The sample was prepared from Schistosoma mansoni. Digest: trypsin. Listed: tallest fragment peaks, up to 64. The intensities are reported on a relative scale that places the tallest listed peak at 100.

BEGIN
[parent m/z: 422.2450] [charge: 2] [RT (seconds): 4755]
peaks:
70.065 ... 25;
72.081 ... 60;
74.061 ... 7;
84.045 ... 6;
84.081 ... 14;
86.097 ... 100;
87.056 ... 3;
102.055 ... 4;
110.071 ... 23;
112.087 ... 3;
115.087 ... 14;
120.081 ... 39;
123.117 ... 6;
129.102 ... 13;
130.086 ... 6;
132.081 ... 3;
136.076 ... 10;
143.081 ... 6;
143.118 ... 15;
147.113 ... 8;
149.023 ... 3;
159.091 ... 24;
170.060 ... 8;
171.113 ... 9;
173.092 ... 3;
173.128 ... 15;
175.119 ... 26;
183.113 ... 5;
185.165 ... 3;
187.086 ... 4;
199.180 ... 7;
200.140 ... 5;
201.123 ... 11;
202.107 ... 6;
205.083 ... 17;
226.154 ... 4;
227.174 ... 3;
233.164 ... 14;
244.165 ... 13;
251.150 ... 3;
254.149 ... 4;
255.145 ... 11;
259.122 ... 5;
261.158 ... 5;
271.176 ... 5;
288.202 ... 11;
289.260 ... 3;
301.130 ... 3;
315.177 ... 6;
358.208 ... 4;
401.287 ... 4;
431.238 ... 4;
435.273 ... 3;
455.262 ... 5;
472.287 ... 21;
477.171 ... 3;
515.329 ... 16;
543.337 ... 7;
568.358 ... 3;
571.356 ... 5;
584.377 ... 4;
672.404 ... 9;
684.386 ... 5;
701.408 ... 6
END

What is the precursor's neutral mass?
Subtract 1.00728 from the m/z and multiply the result by 2: 842.475 Da.

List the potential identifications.
AAWNILR
ID confidence: 98%

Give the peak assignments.
86.097 (L/I immonium), 87.056 (N immonium), 112.087 (R-NH3 immonium), 115.087 (a2), 143.081 (b2), 159.091 (W immonium), 175.119 (y1), 271.176 (y2-NH3), 288.202 (y2), 401.287 (y3), 515.329 (y4), 684.386 (y5-NH3), 701.408 (y5)

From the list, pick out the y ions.
y1, y2, y3, y4 and y5.